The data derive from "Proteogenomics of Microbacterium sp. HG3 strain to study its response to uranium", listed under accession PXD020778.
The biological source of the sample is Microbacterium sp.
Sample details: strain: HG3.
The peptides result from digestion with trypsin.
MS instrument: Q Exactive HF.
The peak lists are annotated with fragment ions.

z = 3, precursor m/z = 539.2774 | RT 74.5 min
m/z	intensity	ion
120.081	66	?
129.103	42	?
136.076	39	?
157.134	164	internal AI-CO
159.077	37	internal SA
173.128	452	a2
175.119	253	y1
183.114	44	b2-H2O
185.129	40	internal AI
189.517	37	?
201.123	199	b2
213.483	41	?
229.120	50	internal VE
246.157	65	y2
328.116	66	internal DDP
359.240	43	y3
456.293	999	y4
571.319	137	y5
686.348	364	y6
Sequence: TVEESLSAIDDPLAR 0.99
Modifications: none
Elemental formula: C68H114N18O27
Monoisotopic mass: 1614.8101 Da
Mass error: +0.2 ppm
Matched intensity: 93%
Cleavages seen: 7 of 14
Measured neutral mass: 1614.810 Da